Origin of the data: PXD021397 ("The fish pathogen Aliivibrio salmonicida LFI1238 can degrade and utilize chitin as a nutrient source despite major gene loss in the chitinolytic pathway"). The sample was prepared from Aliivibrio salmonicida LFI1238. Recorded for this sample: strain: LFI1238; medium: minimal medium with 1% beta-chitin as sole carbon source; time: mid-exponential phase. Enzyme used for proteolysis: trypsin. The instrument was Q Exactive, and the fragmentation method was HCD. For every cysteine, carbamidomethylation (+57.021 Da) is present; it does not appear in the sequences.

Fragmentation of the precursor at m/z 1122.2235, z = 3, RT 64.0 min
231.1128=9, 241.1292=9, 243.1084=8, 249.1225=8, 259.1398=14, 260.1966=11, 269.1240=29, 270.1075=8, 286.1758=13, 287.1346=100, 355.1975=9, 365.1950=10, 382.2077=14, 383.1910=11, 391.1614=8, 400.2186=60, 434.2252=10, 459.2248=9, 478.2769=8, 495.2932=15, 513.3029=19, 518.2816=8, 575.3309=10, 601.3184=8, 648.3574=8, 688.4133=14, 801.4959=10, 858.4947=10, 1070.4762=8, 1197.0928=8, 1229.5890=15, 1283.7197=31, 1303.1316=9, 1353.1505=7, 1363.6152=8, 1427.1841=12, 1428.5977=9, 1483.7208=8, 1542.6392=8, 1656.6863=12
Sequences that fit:
1. NTALLFTFPLINHLINNN(+0.98)QDQNYM(+15.99)EEIK (confidence 0.45)
2. NTALLFTFPLINHLINNNQ(+0.98)DQNYM(+15.99)EEIK (confidence 0.25)
3. NTALLFTFPLINHLINN(+0.98)NQDQNYM(+15.99)EEIK (confidence 0.05)
4. NTALLFTFPLINHLINNNQDQN(+0.98)YM(+15.99)EEIK (confidence 0.05)
5. none of these (confidence 0.20)
Protein match: Exported protein, putative phage protein (VSAL_I1922, B6EGM7); Taxon: Aliivibrio salmonicida; Observed mass: 3363.649 Da
Annotation (best match): 231.1128 [internal FT-H2O] | 243.1084 [internal QN] | 249.1225 [internal FT] | 259.1398 [a3+] | 260.1966 [y2+] | 269.1240 [b3-H2O+] | 270.1075 [b3-NH3+] | 286.1758 [internal TAL] | 287.1346 [b3+] | 365.1950 [internal INH] | 382.2077 [b4-H2O+] | 383.1910 [b4-NH3+] | 400.2186 [b4+] | 478.2769 [internal LINH] | 495.2932 [b5-H2O+] | 513.3029 [b5+] | 518.2816 [y4+] | 575.3309 [internal PLINH] | 601.3184 [y5-CH4SO+] | 688.4133 [internal PLINHL] | 1070.4762 [y8+] | 1353.1505 [y22++] | 1428.5977 [y11+] | 1542.6392 [y12+] | 1656.6863 [y13+]